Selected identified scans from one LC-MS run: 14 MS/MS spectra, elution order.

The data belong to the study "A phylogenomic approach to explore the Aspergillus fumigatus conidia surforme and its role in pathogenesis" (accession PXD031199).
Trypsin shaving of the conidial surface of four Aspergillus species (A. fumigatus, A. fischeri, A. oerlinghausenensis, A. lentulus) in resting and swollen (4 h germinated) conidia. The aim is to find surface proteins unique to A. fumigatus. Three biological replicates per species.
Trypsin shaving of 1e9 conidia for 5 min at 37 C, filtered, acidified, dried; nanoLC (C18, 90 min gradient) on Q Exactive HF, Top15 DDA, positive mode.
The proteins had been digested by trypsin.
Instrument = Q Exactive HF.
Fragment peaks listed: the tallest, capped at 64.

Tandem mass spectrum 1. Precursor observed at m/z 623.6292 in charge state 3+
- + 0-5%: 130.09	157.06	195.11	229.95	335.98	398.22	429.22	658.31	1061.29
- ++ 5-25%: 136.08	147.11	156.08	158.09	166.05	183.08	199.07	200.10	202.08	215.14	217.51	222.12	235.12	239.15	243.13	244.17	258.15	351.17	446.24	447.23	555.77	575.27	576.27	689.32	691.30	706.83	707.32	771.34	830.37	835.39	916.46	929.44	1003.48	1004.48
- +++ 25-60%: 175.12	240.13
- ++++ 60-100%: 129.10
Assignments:
175.12: y1
447.23: y4
576.27: y5
691.30: y6
706.83: y12++
771.34: y13++
835.39: y14++
200.10: b2
158.09: y1-NH3
429.22: y4-H2O
830.37: y7-NH3
929.44: y8-NH3
183.08: b2-NH3
1004.48: b9-H2O
136.08: immonium Y
707.32: y12++ iso1
Matches:
- AQKESSEYVRDESGQR 0.90
Elemental formula: C75H121N25O31 | Cleavages seen: 7 of 15

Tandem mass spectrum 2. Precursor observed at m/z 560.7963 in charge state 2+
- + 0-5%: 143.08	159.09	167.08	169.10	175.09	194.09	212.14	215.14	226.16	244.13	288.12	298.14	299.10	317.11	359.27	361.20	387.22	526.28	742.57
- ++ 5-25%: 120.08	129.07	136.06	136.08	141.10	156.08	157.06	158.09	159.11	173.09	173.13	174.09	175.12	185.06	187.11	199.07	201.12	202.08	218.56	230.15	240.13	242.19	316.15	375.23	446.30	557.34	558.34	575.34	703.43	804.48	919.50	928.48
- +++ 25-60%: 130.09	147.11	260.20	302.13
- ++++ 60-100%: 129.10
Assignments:
147.11: y1
260.20: y2
359.27: y3
446.30: y4
575.34: y5
703.43: y6
804.48: y7
919.50: y8
202.08: b2
317.11: b3
129.10: y1-H2O
130.09: y1-NH3
242.19: y2-H2O
557.34: y5-H2O
185.06: b2-NH3
299.10: b3-H2O
174.09: a2
298.14: internal ESV-H2O
316.15: internal ESV
Matches:
- NSDTKESVLK 0.99
Elemental formula: C46H81N13O19 | Cleavages seen: 8 of 9

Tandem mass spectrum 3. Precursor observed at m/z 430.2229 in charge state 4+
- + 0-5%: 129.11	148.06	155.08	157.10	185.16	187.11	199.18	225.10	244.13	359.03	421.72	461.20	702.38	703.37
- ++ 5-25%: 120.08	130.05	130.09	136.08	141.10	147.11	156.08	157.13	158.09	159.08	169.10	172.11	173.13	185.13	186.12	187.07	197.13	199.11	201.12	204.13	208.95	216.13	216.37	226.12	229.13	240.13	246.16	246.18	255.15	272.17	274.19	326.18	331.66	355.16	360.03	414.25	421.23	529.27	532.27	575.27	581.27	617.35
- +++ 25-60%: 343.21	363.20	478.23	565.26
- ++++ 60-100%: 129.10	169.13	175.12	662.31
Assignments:
175.12: y1
246.16: y2
343.21: y3
172.11: y3++
414.25: y4
529.27: y5
159.08: b2
532.27: b6
158.09: y1-NH3
229.13: y2-NH3
326.18: b4-H2O
240.13: internal APA
355.16: internal DAPA
129.11: immonium R
Matches:
- ASKGTSIEKDATDAPAR 0.90
Elemental formula: C70H120N22O28 | Cleavages seen: 7 of 16

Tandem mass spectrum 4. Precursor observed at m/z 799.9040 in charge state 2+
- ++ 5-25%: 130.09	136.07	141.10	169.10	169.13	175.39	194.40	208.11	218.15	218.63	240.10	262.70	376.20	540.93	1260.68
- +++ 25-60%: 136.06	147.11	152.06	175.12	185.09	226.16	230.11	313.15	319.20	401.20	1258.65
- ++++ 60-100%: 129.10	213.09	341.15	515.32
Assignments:
147.11: y1
218.15: y2
319.20: y3
515.32: y5
1258.65: y13
213.09: b2
341.15: b3
129.10: y1-H2O
130.09: y1-NH3
185.09: a2
313.15: a3
141.10: internal PA-CO
169.10: internal PA
401.20: internal TTTP
Matches:
- PDQPATNGTTTPVTAK 0.90
Elemental formula: C67H111N19O26 | Cleavages seen: 6 of 15

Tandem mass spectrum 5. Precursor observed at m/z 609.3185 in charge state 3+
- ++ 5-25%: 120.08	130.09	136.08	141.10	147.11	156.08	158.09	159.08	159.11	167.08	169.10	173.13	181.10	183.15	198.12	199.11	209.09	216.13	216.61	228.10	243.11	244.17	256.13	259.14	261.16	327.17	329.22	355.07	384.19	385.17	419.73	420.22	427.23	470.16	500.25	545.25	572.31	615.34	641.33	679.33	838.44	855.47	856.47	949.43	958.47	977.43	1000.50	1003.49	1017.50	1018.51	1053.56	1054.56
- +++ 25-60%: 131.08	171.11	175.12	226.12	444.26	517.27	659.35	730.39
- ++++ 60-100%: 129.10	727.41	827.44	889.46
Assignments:
175.12: y1
444.26: y4
572.31: y5
659.35: y6
730.39: y7
827.44: y8
159.08: b2
615.34: b6
158.09: y1-NH3
259.14: y2-NH3
427.23: y4-NH3
228.10: b3-H2O
131.08: a2
256.13: internal PSA
329.22: internal SLK
384.19: internal QPSA
385.17: internal PSAE
Matches:
- SASLKQPSAEPASQPATR 0.90
Elemental formula: C76H128N24O28 | Cleavages seen: 8 of 17

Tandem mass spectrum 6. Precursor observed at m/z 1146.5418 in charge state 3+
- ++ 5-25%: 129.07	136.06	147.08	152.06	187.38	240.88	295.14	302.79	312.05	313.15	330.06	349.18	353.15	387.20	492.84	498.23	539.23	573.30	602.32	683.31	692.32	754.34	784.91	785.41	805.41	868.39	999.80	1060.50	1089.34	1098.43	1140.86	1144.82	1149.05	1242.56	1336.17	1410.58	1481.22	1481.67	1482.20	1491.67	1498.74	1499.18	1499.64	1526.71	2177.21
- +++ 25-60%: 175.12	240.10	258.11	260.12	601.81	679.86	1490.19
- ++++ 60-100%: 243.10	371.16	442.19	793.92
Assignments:
175.12: y1
349.18: y3
692.32: y6
805.41: y7
573.30: y10++
601.81: y11++
679.86: y12++
793.92: y14++
1498.74: y29++
243.10: b2
371.16: b3
442.19: b4
754.34: b7
1481.22: b29++
784.91: y14-H2O++
785.41: y14-NH3++
1149.05: y22-NH3++
1490.19: y29-NH3++
353.15: b3-H2O
1140.86: prec-NH3+++
240.10: internal EQ-H2O
258.11: internal EQ
295.14: internal PSQ-H2O
313.15: internal PSQ
498.23: internal PSQGQ
Matches:
- (ac)-AEQAPSQGQGQGQGQGQGDVERGPSRISQQSSR 0.90
Elemental formula: C135H221N51O55 | Cleavages seen: 13 of 32

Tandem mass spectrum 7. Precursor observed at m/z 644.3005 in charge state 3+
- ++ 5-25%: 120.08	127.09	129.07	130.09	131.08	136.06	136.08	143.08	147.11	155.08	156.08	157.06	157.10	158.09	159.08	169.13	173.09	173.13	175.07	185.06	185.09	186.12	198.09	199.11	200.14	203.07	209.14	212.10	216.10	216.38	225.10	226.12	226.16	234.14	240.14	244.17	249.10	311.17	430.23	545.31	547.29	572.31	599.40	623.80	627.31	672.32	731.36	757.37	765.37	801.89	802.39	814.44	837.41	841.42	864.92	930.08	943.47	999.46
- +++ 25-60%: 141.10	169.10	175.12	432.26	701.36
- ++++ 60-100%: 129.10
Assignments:
175.12: y1
432.26: y4
547.29: y5
701.36: y7
814.44: y8
943.47: y9
757.37: y14++
864.92: y17++
203.07: b2
158.09: y1-NH3
627.31: y6-NH3
185.06: b2-H2O
175.07: a2
198.09: internal SGA-H2O
216.10: internal SGA
Matches:
- SDSGANGDRQEIGPDGSIR 0.90
Elemental formula: C75H123N27O33 | Cleavages seen: 8 of 18

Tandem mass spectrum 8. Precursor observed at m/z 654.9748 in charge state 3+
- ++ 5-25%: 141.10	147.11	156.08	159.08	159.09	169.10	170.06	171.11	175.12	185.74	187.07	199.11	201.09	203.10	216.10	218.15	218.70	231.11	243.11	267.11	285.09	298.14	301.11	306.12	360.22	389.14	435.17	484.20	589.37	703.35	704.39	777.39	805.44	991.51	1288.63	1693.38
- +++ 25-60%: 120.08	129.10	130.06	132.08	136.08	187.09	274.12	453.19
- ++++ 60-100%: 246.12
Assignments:
147.11: y1
218.15: y2
360.22: y4
589.37: y6
704.39: y7
805.44: y8
991.51: y10
1288.63: y13
274.12: b2
389.14: b3
129.10: y1-H2O
246.12: a2
298.14: internal PAE
301.11: internal DAN
484.20: internal PAEGE
159.09: immonium W
Matches:
- SWDANTPAEGETDTKAAAK 0.99
Elemental formula: C82H127N23O33 | Cleavages seen: 10 of 18

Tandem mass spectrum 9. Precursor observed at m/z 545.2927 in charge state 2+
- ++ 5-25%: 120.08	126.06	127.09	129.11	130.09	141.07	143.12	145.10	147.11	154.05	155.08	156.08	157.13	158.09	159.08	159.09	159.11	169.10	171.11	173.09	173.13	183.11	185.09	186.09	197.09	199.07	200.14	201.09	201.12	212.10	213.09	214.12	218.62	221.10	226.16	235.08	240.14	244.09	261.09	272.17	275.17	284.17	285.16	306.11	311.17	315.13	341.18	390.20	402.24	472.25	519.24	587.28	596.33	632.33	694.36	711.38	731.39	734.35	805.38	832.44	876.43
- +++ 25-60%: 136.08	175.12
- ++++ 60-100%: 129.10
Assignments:
147.11: y1
275.17: y3
390.20: y4
519.24: y5
632.33: y6
731.39: y7
832.44: y8
159.08: b2
129.10: y1-H2O
130.09: y1-NH3
200.14: y2-H2O
201.12: y2-NH3
141.07: b2-H2O
240.14: b3-H2O
341.18: b4-H2O
244.09: internal DGA
Matches:
- ASVTVIEDGAK 0.99
Elemental formula: C46H80N12O18 | Cleavages seen: 8 of 10

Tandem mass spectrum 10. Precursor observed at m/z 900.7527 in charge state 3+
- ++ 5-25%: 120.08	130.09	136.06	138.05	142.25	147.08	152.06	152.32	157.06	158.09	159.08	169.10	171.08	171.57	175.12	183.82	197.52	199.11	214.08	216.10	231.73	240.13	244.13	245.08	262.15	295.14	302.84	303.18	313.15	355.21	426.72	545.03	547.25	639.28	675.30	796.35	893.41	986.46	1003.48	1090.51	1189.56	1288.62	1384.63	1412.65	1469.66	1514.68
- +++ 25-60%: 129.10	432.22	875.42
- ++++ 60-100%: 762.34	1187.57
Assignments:
175.12: y1
303.18: y3
432.22: y4
547.25: y5
675.30: y6
762.34: y7
875.42: y8
1003.48: y9
1090.51: y10
1187.57: y11
1288.62: y12
1412.65: b14
158.09: y1-NH3
986.46: y9-NH3
157.06: b2-H2O
214.08: b3-H2O
147.08: a2
199.11: internal TP
216.10: internal NT
245.08: internal DE
295.14: internal NTP-H2O
313.15: internal NTP
355.21: internal TPR
Matches:
- SSGANTPRPESDNVTPSQLSQDEGAR 0.90
Elemental formula: C107H174N36O46 | Cleavages seen: 11 of 25

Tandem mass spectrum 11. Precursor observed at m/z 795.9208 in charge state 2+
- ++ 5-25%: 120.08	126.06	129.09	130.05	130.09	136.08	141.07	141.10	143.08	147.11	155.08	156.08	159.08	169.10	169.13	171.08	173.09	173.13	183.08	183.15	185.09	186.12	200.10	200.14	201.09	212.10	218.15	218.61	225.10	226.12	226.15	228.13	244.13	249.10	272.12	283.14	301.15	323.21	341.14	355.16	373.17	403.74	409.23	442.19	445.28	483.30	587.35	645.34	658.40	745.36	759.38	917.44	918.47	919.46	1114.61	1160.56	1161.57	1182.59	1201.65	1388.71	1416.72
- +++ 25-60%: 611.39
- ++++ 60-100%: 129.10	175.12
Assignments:
175.12: y1
409.23: y3
130.05: b1
201.09: b2
272.12: b3
373.17: b4
1416.72: b13
1114.61: y9-NH3
1201.65: y10-NH3
183.08: b2-H2O
355.16: b4-H2O
442.19: b5-H2O
173.09: a2
244.13: a3
Matches:
- (ac)-SAATSPVEQRLPHR 0.90
Elemental formula: C67H111N23O22 | Cleavages seen: 6 of 13

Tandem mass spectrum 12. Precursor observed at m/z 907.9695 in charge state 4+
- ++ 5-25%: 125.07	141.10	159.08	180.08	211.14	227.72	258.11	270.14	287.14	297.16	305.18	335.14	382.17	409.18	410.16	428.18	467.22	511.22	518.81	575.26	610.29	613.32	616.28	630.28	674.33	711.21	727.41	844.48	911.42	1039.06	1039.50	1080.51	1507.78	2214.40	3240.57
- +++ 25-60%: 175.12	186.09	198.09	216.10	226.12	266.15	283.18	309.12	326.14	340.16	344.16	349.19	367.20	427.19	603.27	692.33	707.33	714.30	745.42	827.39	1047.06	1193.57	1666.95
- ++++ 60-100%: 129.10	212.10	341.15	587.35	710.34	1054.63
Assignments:
305.18: y3
587.35: y6
745.42: y8
844.48: y9
1054.63: y11
1666.95: y17
1047.06: y21++
216.10: b2
344.16: b3
710.34: b7
129.10: y1-H2O
727.41: y8-H2O
518.81: y11-H2O++
198.09: b2-H2O
326.14: b3-H2O
692.33: b7-H2O
266.15: internal PPA
270.14: internal PAT
283.18: internal PGK
287.14: internal TGQ
297.16: internal PAQ
340.16: internal PNQ
341.15: internal PQD
367.20: internal PPAT
427.19: internal PNQS
Matches:
- QSQPPATPQDSTGQLPNQSPAQSTKPLVGTPGKSAK 0.90
Elemental formula: C154H254N46O55 | Cleavages seen: 10 of 35

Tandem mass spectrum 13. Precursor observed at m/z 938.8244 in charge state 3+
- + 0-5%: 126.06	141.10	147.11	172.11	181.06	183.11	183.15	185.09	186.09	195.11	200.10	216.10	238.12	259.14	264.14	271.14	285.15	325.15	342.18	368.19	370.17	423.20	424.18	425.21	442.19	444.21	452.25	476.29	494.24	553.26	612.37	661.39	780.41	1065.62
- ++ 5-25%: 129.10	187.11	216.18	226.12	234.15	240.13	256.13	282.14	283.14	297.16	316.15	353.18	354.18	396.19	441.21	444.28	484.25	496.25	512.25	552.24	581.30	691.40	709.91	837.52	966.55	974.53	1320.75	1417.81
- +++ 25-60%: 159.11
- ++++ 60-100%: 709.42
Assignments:
147.11: y1
234.15: y2
444.28: y4
612.37: y6
709.42: y7
837.52: y8
966.55: y9
1065.62: y10
1320.75: y13
1417.81: y14
187.11: b2
316.15: b3
129.10: y1-H2O
691.40: y7-H2O
442.19: b5-H2O
159.11: a2
172.11: internal QA-CO
185.09: internal PS
186.09: internal NA
195.11: internal PP
200.10: internal QA
226.12: internal PQ
238.12: internal GTP-H2O
256.13: internal GTP
264.14: internal PPS-H2O
271.14: internal QAA
282.14: internal PPS
283.14: internal GPQ
297.16: internal PQA
342.18: internal QVN
353.18: internal GTPP
354.18: internal GPQA
368.19: internal PQAA
370.17: internal SGPQ
452.25: internal EKPP
476.29: internal PPAPI
496.25: internal PQAAQ
Matches:
- SVESGPQAAQVNAGTPPSAVEKPPAPISK 0.90
Elemental formula: C122H200N34O42 | Cleavages seen: 12 of 28

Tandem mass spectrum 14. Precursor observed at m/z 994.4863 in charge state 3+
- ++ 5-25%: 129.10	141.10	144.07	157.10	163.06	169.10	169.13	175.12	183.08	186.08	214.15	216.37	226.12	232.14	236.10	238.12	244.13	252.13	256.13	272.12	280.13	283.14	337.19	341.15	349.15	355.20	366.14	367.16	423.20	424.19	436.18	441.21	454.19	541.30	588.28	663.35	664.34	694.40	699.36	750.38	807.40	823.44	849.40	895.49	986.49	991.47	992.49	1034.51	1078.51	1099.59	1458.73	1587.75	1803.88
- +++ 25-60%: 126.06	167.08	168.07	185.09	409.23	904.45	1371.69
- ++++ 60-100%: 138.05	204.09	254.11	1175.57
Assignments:
175.12: y1
663.35: y5
750.38: y6
807.40: y7
904.45: y8
991.47: y9
1078.51: y10
1175.57: y11
588.28: y11++
1371.69: y13
1458.73: y14
1587.75: y15
183.08: b2-H2O
280.13: b3-H2O
367.16: b4-H2O
454.19: b5-H2O
238.12: internal SPA-H2O
254.11: internal SPS-H2O
256.13: internal SPA
272.12: internal SPS
283.14: internal PAN
355.20: internal PASV
441.21: internal PANGT
Matches:
- (ac)-ASPSSPANGTPASVKESPVPSSPGSPYVER 0.90
Elemental formula: C128H201N35O47 | Cleavages seen: 11 of 29